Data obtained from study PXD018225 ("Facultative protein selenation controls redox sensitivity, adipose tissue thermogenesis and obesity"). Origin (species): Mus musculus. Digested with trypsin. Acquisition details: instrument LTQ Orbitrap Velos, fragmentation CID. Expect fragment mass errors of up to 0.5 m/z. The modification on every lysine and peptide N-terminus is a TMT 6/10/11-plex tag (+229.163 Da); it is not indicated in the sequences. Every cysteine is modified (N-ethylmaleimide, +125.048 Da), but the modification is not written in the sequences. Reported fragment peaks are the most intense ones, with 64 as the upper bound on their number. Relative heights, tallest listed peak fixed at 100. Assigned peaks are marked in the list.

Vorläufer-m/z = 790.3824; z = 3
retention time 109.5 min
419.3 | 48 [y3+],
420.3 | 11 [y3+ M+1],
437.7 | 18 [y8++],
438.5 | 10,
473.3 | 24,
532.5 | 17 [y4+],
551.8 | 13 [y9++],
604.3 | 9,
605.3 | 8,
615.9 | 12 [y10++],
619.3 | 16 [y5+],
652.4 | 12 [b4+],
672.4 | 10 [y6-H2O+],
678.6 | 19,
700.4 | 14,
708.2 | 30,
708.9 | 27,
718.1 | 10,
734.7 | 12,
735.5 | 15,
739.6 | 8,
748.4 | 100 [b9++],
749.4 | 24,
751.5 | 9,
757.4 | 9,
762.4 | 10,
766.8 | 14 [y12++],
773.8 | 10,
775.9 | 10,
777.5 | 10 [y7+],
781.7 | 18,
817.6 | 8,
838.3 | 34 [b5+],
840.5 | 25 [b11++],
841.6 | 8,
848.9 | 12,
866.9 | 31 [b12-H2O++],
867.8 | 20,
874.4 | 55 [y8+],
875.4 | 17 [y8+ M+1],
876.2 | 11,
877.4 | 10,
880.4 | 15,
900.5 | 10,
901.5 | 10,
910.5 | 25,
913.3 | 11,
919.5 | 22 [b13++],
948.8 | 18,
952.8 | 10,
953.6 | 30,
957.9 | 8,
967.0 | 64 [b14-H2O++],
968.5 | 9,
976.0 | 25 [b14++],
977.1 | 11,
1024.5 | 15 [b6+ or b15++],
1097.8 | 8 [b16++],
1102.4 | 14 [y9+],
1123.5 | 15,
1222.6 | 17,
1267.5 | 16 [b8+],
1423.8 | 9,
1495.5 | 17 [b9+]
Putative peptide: TYGTWWDQCPSASLPFR, 0.99
Mods: only the fixed ones
Chemical formula: C107[13C]4H154N25[15N]O30S
Precursor mass error: +4.4 ppm
Residues whose order the peaks leave open: T1-T4, W6-D7, P15-F16